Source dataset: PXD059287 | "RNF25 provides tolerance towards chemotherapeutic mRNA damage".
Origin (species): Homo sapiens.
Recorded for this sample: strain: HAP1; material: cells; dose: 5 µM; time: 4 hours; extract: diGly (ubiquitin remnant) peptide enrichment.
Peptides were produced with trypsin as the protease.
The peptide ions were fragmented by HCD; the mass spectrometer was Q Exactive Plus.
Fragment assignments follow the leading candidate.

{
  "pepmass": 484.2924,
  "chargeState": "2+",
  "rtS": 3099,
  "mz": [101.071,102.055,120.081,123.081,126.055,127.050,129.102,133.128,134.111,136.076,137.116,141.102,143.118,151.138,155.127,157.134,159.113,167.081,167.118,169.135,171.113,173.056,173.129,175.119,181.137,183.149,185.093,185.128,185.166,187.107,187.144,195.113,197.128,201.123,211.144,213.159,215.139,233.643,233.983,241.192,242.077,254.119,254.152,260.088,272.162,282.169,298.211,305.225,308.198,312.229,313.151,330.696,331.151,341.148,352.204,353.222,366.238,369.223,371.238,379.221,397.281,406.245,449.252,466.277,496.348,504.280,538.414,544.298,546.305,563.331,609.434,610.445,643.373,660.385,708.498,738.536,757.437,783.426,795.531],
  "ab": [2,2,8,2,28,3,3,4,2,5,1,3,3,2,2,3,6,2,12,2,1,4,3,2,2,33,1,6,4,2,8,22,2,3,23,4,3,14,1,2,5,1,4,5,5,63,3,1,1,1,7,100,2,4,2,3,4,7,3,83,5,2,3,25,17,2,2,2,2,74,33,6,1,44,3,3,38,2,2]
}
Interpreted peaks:
| m/z | ion |
|---|---|
| 185.128 | y1 |
| 298.211 | y2 |
| 397.281 | y3 |
| 496.348 | y4 |
| 609.434 | y5 |
| 305.225 | y5^2 |
| 708.498 | y6 |
| 795.531 | y7 |
| 173.056 | b2 |
| 260.088 | b3 |
| 167.118 | y1-H2O |
| 242.077 | b3-H2O |
| 341.148 | b4-H2O |
Best candidate: GDSVIVVLR[+10.0083] (probable)
Modified residues: a heavy SILAC label on R9 | Calculated mass: 966.5737 Da | Error: -3.6 ppm | Explained intensity: 12% | Bond coverage: 7 of 8 | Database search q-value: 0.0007 | Protein: Small nuclear ribonucleoprotein Sm D2 (SNRPD2, P62316) | Species: Homo sapiens | Observed mass: 966.570 Da | Residues whose order the peaks leave open: G1-D2